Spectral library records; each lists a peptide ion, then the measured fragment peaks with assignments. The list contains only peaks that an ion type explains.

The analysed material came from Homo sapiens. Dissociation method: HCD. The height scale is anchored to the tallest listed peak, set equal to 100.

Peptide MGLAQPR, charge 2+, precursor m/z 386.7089
143.117 2 internal-GL-28
157.133 2 internal-LA-28
161.074 4 a2
171.113 2 internal-GL
175.118 4 y1
185.128 1 internal-LA
189.069 17 b2
200.103 2 internal-AQ
242.150 1 internal-GLA
255.144 10 y2-17
272.171 13 y2
292.679 1 y5^2
302.152 6 b3
373.189 1 b4
378.196 2 prec-17^2
382.219 1 y3-18
383.202 2 y3-17
400.229 11 y3
471.266 48 y4
584.350 21 y5
624.347 2 y6-17
641.371 100 y6
Match probability: 99%

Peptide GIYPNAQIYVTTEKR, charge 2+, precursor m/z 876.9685
136.076 42 imm. Y
143.119 3 a2
171.113 3 b2
175.120 16 y1
212.104 15 internal-PN
283.140 8 internal-PNA
303.214 12 y2
334.178 4 b3
411.199 17 internal-PNAQ
524.282 7 internal-PNAQI
533.304 4 y4
616.308 5 b6
634.355 18 y5
710.381 100 y12^2
733.421 18 y6
791.915 32 y13^2
896.481 56 y7
1009.568 14 y8
1137.625 24 y9
1208.671 12 y10
1419.751 46 y12
Match probability: 99%

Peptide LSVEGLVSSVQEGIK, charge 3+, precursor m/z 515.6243
183.113 2 b2-18
187.071 3 internal-EG
187.108 9 internal-SV
201.123 16 b2
229.118 9 internal-VE
270.180 2 internal-GLV
282.146 2 internal-EGL-18
282.181 7 b3-18
286.139 4 internal-VEG
300.155 13 internal-EGL
315.128 3 internal-QEG
317.219 14 y3
337.196 2 y6^2
373.171 3 internal-SVEG
399.221 3 internal-VEGL
446.257 10 y4
458.261 9 a5
468.246 46 b5-18
486.255 12 b5
556.310 9 y5-18
557.293 20 y5-17
571.346 9 a6
574.320 43 y5
581.330 17 b6-18
599.339 14 b6
673.388 42 y6
680.392 4 b7-18
698.405 2 b7
760.420 41 y7
829.441 10 y8-18
847.452 100 y8
946.519 15 y9
Match probability: 99%

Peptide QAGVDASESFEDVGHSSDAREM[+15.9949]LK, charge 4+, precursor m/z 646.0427
101.071 15 a1
102.056 25 imm. E
110.072 15 imm. H
120.081 42 imm. F
129.103 60 y1-18
130.086 11 y1-17
147.113 15 y1
157.098 11 internal-GV
159.077 15 internal-AS
172.108 14 a2
183.077 8 b2-17
187.071 15 internal-DA
189.087 7 internal-SE-28
199.072 10 internal-SE-18
200.103 15 b2
217.082 20 internal-SE
256.094 6 internal-DAS-18
272.126 17 internal-GVD
274.104 6 internal-DAS
339.166 11 b4-17
350.212 11 y6-64^2
382.212 100 y6^2
453.210 12 b5-18
454.195 13 b5-17
524.248 11 b6-18
579.604 7 y15^3
591.799 7 y11-64^2
595.285 13 y10^2
608.618 9 y16^3
611.284 9 b7-18
623.796 32 y11^2
641.544 13 prec-18^4
641.787 20 prec-17^4
642.043 13 prec-17^4 iso1
673.331 23 y12^2
680.637 13 y18^3
698.844 6 y13-64^2
704.323 7 y19^3
730.844 29 y13^2
740.326 10 b8-18
786.363 7 y14-18^2
786.858 8 y14-17^2
795.365 34 y14^2
827.348 12 b9-18
868.899 29 y15^2
880.412 12 y16-64^2
903.409 7 y16-18^2
903.904 9 y16-17^2
912.416 47 y16^2
976.943 11 y17^2
1020.454 17 y18^2
Match probability: 99%

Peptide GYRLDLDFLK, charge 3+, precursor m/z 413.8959
86.097 100 imm. L/I
120.081 53 imm. F
129.102 27 y1-18
130.086 23 y1-17
136.076 33 imm. Y
147.113 31 y1
189.099 2 b3^2
193.097 32 a2
201.123 4 internal-LD-28
204.138 2 y3^2
229.118 8 internal-LD
233.164 11 internal-FL-28
235.107 10 internal-DF-28
260.197 18 y2
261.158 3 internal-FL
263.103 11 internal-DF
303.151 3 b5^2
359.186 2 b3-18
376.188 3 internal-LDF
377.195 17 b3
385.220 10 internal-RLD
407.266 24 y3
490.279 2 b4
501.285 2 y8-18^2
510.296 16 y8^2
522.292 30 y4
548.284 7 internal-YRLD
587.295 3 b5-18
591.830 3 y9^2
605.305 55 b5
635.373 8 y5
718.391 4 b6
750.400 2 y6
833.410 8 b7
Match probability: 99%

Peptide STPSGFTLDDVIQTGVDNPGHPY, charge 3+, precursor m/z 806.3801
185.092 15 internal-PS
189.086 17 b2
212.103 13 internal-NP
224.103 5 internal-PSG-18
230.114 14 internal-QT
242.113 9 internal-PSG
242.149 19 internal-IQ
279.134 52 y2
292.140 29 internal-PGH
330.128 9 internal-DDV
373.173 13 b4
389.182 9 internal-PSGF
398.182 8 y3-18
406.184 12 internal-NPGH
416.193 15 y3
445.194 11 internal-TLDD
473.216 9 y4
490.231 11 internal-PSGFT
528.741 8 y10^2
559.249 14 b6-18
570.267 100 y5
577.261 13 b6
583.765 26 y11-18^2
603.317 15 internal-PSGFTL
640.310 4 y12-18^2
649.302 19 y12^2
660.293 9 b7-18
684.312 43 y6
791.398 5 b8
799.334 76 y7
861.400 11 y16-18^2
888.403 14 b9-18
898.407 30 y8
906.407 17 b9
955.426 96 y9
1003.442 12 b10-18
1021.453 16 b10
1038.466 9 y10-18
1056.475 92 y10
1102.494 25 b11-18
1120.517 38 b11
1166.524 17 y11-18
1167.510 43 y11-17
1184.532 22 y11
1215.583 11 b12-18
1233.588 11 b12
1279.601 8 y12-18
1297.633 14 y12
Match probability: 99%